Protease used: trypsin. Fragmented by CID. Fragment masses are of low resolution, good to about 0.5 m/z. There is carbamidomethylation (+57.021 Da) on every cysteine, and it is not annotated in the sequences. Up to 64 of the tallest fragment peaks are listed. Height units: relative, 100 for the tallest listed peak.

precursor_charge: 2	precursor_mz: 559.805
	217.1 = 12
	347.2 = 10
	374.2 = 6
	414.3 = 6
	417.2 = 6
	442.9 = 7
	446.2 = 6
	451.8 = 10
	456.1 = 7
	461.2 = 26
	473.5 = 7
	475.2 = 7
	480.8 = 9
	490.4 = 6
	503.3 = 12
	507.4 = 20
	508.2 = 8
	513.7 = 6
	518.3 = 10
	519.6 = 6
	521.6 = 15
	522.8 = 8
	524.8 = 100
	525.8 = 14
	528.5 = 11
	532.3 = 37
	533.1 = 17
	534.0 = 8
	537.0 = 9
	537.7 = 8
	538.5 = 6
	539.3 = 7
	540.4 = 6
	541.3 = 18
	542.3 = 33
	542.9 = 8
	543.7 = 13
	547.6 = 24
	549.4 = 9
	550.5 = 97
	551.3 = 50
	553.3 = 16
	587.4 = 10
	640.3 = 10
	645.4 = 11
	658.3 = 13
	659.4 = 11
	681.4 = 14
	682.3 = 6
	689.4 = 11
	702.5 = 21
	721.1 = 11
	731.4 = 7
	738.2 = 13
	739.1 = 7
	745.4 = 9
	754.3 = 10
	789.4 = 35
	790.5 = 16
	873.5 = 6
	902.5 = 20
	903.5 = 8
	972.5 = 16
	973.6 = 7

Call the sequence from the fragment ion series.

Since the precursor at m/z 559.805 has charge 2+, its neutral mass is 1117.595 Da.

y ions in order from the C-terminus, measured from water plus a proton (19.018):
y ion 374.2: +355.2 = residues left unassigned
y ion 461.2: +87.0 = S
y ion 532.3: +71.1 = A
y ion 645.4: +113.1 = L/I
y ion 702.5: +57.1 = G
y ion 789.4: +86.9 = S
y ion 902.5: +113.1 = L/I
Whole peptide (MH+) minus the last y ion: 216.1 = tentatively D + T, or E + S, order unknown

b ions, from the N-terminus, starting at a proton (1.007):
b2 217.1: +216.1 = tentatively D + T, or E + S, order unknown
b4 417.2: +200.1 = tentatively A + E, or L/I + S, or T + V, order unknown
b6 587.4: +170.2 = tentatively A + V, or G + L/I, order unknown
b7 658.3: +70.9 = A
b8 745.4: +87.1 = S
b9 873.5: +128.1 = K/Q
b10 972.5: +99.0 = V
What is left from the last b ion to MH+ less water: 128.1 = K/Q

Partial sequence: [216.1]LSGLAS(K/Q)V(K/Q). Read L as L or I.

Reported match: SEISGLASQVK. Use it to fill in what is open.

SE weighs 216.075, for the gap of 216.1.
Calculated mass 1117.598 Da; observed 1117.595 Da.

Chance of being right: 99%
Explained peaks: 550.5 [precursor-18^2+], 532.3 [y5], 789.4 [y8], 461.2 [y4], 702.5 [y7], 902.5 [y9], 533.1 [y5 isotope], 972.5 [b10], 790.5 [y8 isotope], 658.3 [b7], 217.1 [b2], 645.4 [y6], 587.4 [b6], 451.8 [y9^2+], 640.3 [b7-18], 745.4 [b8], 903.5 [y9 isotope], 973.6 [b10 isotope], 456.1 [b5-18], 374.2 [y3], 417.2 [b4], 873.5 [b9], 446.2 [a5]